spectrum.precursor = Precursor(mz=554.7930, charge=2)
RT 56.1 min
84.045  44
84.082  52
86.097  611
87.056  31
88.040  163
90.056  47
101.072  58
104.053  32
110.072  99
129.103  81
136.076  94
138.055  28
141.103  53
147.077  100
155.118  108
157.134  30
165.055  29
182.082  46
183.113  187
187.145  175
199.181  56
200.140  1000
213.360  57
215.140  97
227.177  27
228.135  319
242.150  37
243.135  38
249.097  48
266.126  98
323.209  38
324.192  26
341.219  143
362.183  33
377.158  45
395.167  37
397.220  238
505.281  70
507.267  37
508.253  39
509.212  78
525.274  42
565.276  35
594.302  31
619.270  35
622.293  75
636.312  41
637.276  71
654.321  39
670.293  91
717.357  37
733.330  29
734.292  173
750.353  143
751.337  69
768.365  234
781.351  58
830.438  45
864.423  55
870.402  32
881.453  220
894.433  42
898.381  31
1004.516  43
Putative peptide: NLLNEQHQI
ID confidence: near certain
Not ruled out: none
Modifications: none | Molecular formula: C47H77N15O16 | Calculated monoisotopic mass: 1107.5673 Da | Backbone bonds with an ion: 5 of 8 | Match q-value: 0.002 | Protein: YY1-associated protein 1 (YY1AP1, Q9H869) | Position in protein: 115-123 | Protein's organism: Homo sapiens
Peaks accounted for:
84.045  44 = imm. E-H2O
84.082  52 = ?
86.097  611 = imm. L/I
87.056  31 = a1+
88.040  163 = ?
90.056  47 = ?
101.072  58 = imm. Q
104.053  32 = ?
110.072  99 = imm. H
129.103  81 = ?
136.076  94 = ?
138.055  28 = ?
141.103  53 = ?
147.077  100 = ?
155.118  108 = ?
157.134  30 = ?
165.055  29 = ?
182.082  46 = ?
183.113  187 = ?
187.145  175 = ?
199.181  56 = int LL-CO
200.140  1000 = a2+
213.360  57 = ?
215.140  97 = ?
227.177  27 = int LL
228.135  319 = b2+
242.150  37 = y2-H2O+
243.135  38 = y2-NH3+
249.097  48 = ?
266.126  98 = int QH
323.209  38 = b3-H2O+
324.192  26 = b3-NH3+
341.219  143 = b3+
362.183  33 = ?
377.158  45 = int EQH-H2O
395.167  37 = int EQH
397.220  238 = y3+
505.281  70 = ?
507.267  37 = y4-H2O+
508.253  39 = y4-NH3+
509.212  78 = int NEQH
525.274  42 = y4+
565.276  35 = ?
594.302  31 = ?
619.270  35 = ?
622.293  75 = ?
636.312  41 = y5-H2O+
637.276  71 = ?
654.321  39 = y5+
670.293  91 = ?
717.357  37 = ?
733.330  29 = ?
734.292  173 = ?
750.353  143 = y6-H2O+
751.337  69 = y6-NH3+
768.365  234 = y6+
781.351  58 = ?
830.438  45 = ?
864.423  55 = y7-NH3+
870.402  32 = ?
881.453  220 = y7+
894.433  42 = ?
898.381  31 = ?
1004.516  43 = ?

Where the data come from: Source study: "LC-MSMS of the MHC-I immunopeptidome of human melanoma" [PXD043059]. Sample species: Homo sapiens. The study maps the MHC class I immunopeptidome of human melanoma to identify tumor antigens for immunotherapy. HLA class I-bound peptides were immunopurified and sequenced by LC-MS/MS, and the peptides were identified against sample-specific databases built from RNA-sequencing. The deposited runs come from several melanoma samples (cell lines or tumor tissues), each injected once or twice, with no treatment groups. Recorded for this sample: extract: MHC class I immunoprecipitated peptides. Which protease was used? None; the peptides were measured undigested. The instrument in this experiment was orbitrap.